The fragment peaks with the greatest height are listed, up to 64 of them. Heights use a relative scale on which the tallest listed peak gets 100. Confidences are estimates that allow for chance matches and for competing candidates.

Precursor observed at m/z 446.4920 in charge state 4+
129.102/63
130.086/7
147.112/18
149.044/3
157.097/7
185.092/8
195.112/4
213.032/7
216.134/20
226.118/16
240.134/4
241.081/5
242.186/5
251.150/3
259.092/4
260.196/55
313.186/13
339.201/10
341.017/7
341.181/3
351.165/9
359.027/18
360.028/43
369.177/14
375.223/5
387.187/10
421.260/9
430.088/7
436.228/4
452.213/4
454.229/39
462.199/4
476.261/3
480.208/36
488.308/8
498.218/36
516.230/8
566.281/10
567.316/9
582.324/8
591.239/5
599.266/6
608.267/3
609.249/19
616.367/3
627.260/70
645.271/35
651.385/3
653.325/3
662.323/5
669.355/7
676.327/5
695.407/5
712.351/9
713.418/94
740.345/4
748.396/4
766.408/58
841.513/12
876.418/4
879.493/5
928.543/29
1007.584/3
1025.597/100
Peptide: EEKEEIPSKPQIDIK (firm, 99%)
PTMs: none; Theoretical neutral mass: 1781.9411 Da; Mass error: -1.2 ppm; Bond coverage: 13 of 14; Protein match: Methionine--tRNA ligase (metG, P67578); Protein positions: 542-556; Protein's organism: Staphylococcus aureus; Residues the ladder does not order: none
Annotated peaks: 1025.597 = y9+; 713.418 = y6+; 627.260 = b5-H2O+; 129.102 = y1-H2O+; 260.196 = y2+; 454.229 = internal-PQID; 498.218 = b4-H2O+; 645.271 = b5+; 928.543 = y8+; 216.134 = internal-SK; 147.112 = y1+; 226.118 = internal-PQ; 369.177 = b3-H2O+; 313.186 = internal-PSK; 841.513 = y7+; 387.187 = b3+; 339.201 = internal-PQI; 567.316 = internal-PQIDI; 421.260 = y7++; 185.092 = b3-H2O++; 488.308 = y4+; 516.230 = b4+; 130.086 = y1-NH3+; 375.223 = y3+; 695.407 = y6-H2O+; 242.186 = y2-H2O+; 241.081 = b2-H2O+; 740.345 = b6-H2O+; 259.092 = b2+; 616.367 = y5+; 1007.584 = y9-H2O+; 651.385 = internal-PSKPQI

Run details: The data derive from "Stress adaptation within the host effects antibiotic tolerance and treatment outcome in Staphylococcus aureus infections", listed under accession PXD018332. Sample from Staphylococcus aureus. The study asks how host-mediated stress (acidic pH, neutrophils, murine abscesses) and antibiotic treatment promote antibiotic-tolerant persisters in Staphylococcus aureus. Proteomics of insoluble protein fractions was used to link protein aggregation with dormancy and regrowth. The sample: extract: insoluble protein fraction, trypsin digest. Digestion of the proteins employed trypsin. Analysis was carried out on Q Exactive.